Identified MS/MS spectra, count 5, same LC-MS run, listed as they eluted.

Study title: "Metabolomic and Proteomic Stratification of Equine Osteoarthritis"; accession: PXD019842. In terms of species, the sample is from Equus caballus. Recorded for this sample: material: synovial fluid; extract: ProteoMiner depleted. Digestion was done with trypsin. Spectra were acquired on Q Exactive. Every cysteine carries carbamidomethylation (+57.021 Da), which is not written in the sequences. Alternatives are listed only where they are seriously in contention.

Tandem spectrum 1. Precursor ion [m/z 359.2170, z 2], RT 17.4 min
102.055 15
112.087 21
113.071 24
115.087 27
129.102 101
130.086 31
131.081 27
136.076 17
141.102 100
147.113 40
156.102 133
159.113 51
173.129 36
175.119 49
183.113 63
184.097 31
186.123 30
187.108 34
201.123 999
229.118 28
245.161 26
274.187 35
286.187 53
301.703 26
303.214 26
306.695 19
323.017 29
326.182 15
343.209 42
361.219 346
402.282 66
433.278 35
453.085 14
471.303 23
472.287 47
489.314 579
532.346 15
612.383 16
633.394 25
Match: SLGVSVR, 90%
Elemental formula: C30H56N10O10
Mass error: +1.9 ppm
Protein: Ovo like zinc finger 2 (OVOL2, F7BX67)
Residues: 11-17
Assignments:
b2 201.123
y3 361.219
b2-H2O 183.113
internal VS-CO 159.113
y1 175.119
y3-H2O 343.209
a2 173.129
y2 274.187
internal VS 187.108
imm(R-NH3) 112.087
y6-H2O 2+ 306.695
y6-H2O 612.383

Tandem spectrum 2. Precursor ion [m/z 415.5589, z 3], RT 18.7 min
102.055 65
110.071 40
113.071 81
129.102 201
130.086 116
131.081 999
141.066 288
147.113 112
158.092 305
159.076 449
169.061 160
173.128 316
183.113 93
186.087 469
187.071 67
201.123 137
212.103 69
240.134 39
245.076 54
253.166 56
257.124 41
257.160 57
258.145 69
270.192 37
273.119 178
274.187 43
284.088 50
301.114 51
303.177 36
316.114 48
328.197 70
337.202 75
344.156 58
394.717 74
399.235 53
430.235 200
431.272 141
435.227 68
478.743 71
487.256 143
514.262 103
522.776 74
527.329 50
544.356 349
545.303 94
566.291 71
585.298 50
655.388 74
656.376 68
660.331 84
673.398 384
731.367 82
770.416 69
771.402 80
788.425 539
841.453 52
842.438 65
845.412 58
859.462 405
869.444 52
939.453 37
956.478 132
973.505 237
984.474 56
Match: ISANADELRQK, 99%
Elemental formula: C51H89N17O19
Mass error: +2.3 ppm
Protein: Apolipoprotein A-IV (APOA4, F6RZ27)
Residues: 259-269
Assignments:
internal SA-CO 131.081
y6 788.425
internal AN 186.087
internal SA 159.076
y7 859.462
y5 673.398
y4 544.356
a2 173.128
internal AN-CO 158.092
internal SA-H2O 141.066
y8 973.505
y1-H2O 129.102
y7 2+ 430.235
internal SAN 273.119
y8 2+ 487.256
y3 431.272
b2 201.123
y8-NH3 956.478
y1-NH3 130.086
y1 147.113
y9-NH3 2+ 514.262
b2-H2O 183.113
y6-NH3 771.402
y5 2+ 337.202
y5-H2O 655.388
y9 2+ 522.776
y6 2+ 394.717
y10 2+ 566.291
y8-NH3 2+ 478.743
y5-H2O 2+ 328.197
y2-NH3 258.145
y6-H2O 770.416
y5-NH3 656.376
internal AD 187.071
imm(E) 102.055
y7-NH3 842.438
internal SANA 344.156
y2-H2O 257.160
internal DE 245.076
internal ELR 399.235
y7-H2O 841.453
internal NAD 301.114
y4-NH3 527.329
internal ADE 316.114
internal ANA 257.124
internal LR 270.192

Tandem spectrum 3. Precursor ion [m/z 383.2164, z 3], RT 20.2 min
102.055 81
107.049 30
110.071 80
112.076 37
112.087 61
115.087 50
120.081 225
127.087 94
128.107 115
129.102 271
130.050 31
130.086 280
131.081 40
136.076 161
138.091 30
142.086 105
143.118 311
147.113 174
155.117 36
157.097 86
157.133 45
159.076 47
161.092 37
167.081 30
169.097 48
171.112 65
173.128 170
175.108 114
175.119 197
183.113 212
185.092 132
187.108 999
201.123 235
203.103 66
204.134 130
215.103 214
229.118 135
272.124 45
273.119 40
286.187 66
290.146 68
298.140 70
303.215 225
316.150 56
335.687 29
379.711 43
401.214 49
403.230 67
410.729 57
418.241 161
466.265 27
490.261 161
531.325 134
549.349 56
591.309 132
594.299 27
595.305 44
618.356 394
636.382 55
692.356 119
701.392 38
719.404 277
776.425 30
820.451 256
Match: LDVTTSIDRK, 99%
Elemental formula: C48H86N14O18
Mass error: +2.5 ppm
Protein: Apolipoprotein B (APOB, A0A3Q2HRX3)
Residues: 3682-3691
Assignments:
y5 618.356
y1-NH3 130.086
y6 719.404
y1-H2O 129.102
y7 820.451
a2 201.123
y2 303.215
y1 147.113
y3 418.241
b2 229.118
y4 531.325
internal DVT-H2O 298.140
y2-NH3 286.187
imm(R-NH3) 112.087
y7 2+ 410.729
internal DVT 316.150
y3-NH3 401.214
y6-H2O 701.392

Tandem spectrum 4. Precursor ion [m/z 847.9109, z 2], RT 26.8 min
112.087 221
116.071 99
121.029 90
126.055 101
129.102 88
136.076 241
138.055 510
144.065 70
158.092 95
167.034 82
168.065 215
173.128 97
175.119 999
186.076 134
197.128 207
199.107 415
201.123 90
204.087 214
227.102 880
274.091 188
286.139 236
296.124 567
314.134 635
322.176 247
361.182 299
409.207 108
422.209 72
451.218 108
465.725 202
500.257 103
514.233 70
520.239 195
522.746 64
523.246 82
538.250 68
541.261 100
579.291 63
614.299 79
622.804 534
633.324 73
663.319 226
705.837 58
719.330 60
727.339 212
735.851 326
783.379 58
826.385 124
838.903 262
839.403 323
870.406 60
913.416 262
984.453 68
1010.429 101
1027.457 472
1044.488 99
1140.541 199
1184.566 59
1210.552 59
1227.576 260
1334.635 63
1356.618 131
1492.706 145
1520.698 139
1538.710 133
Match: [Gln->pyro-Glu]-QLPESLNSYYRGER, 99%
Elemental formula: C74H111N21O25
Mass error: +0.7 ppm
Protein: Ceruloplasmin (CP, F6PQ46)
Residues: 719-732
Assignments:
y1 175.119
internal PE 227.102
internal PES 314.134
internal PES-H2O 296.124
y10 2+ 622.804
y8-NH3 1027.457
internal PE-CO 199.107
y12 2+ 735.851
prec-NH3 2+ 839.403
y3 361.182
prec-H2O 2+ 838.903
y7-NH3 913.416
y10-NH3 1227.576
b3 322.176
imm(Y) 136.076
y5-NH3 663.319
imm(R-NH3) 112.087
y12-NH3 2+ 727.339
a2 197.128
y7 2+ 465.725
y9-NH3 1140.541
b5-H2O 520.239
a13 1492.706
b13 1520.698
y11-NH3 1356.618
y6-NH3 826.385
b4 451.218
y4-NH3 500.257
internal PESLN 541.261
y8 1044.488
internal SL-CO 173.128
y1-NH3 158.092
internal SL 201.123
y8 2+ iso1 523.246
b6-H2O 633.324
y8-NH3 2+ 514.233
b5 538.250
y8 2+ 522.746
b11 1334.635
y9 2+ 579.291

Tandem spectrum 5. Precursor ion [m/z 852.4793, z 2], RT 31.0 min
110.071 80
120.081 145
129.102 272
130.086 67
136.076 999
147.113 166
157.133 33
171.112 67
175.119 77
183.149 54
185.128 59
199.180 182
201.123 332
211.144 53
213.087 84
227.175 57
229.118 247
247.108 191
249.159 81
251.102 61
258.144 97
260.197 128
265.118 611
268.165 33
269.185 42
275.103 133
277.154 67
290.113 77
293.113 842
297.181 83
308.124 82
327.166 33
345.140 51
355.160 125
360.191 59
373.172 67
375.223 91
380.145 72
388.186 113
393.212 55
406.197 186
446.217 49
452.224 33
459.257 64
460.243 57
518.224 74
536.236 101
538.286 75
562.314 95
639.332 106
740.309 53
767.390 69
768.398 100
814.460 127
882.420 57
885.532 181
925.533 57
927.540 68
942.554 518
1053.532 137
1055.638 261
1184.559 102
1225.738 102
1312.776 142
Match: DLYSGLIGPLIVCRK, 99%
Elemental formula: C77H130N20O21S
Mass error: +0.0 ppm
Protein: Ceruloplasmin (CP, F6PQ46)
Residues: 886-900
Assignments:
imm(Y) 136.076
y8 942.554
a2 201.123
y1-H2O 129.102
y9 1055.638
b2 229.118
y7 885.532
y1 147.113
y12 1312.776
y11 1225.738
b5 536.236
internal SGL 258.144
y4 562.314
internal YSG 308.124
internal YSG-H2O 290.113
b5-H2O 518.224
y1-NH3 130.086
y8-NH3 925.533
y3-NH3 446.217
internal IGP 268.165
Likely interfering peptide: EYLIMGLDGATYDLK/2 at m/z 851.42, with y2 260.197, b2 293.113, y3 375.223, b3 406.197, y4 538.286, y5 639.332, y7 767.390, y8 882.420